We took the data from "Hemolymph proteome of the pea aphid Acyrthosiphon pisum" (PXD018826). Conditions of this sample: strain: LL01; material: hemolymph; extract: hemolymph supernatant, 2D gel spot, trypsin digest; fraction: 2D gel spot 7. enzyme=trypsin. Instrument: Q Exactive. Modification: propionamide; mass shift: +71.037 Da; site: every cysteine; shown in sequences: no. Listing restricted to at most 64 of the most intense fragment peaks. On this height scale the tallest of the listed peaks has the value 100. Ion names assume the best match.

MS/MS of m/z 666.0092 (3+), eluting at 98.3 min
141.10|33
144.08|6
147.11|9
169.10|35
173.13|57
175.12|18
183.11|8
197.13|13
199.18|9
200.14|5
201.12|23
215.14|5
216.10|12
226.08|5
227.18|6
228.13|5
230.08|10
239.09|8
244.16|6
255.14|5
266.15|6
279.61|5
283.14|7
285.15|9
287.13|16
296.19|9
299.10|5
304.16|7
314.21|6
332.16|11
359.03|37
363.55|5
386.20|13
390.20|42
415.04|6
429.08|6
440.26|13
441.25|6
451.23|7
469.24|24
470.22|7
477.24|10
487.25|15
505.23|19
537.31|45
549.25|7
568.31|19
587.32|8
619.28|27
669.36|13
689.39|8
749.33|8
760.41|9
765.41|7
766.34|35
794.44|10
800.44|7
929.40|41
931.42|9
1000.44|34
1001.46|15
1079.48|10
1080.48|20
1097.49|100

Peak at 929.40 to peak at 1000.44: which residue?
That is a gap of 71.04, so it matches alanine (A) (residue mass 71.04).

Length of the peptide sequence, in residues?
18 residues long.

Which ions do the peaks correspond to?
175.12	y1
390.20	y3
505.23	y4
619.28	y5
766.34	y6
929.40	y7
1000.44	y8
1097.49	y9
549.25	y9^2
201.12	b2
487.25	b5
1079.48	y9-18
1080.48	y9-17
183.11	b2-18
469.24	b5-18
470.22	b5-17
568.31	b6-18
173.13	a2
141.10	int PA-28
169.10	int PA
197.13	int VP
215.14	int IT
216.10	int TN
230.08	int ND
285.15	int NAV
287.13	int TNA
332.16	int PAY
386.20	int VTNA

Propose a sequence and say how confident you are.
TVTNAVITVPAYFNDSQR
How sure: 0.99

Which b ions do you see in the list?
b2 and b5.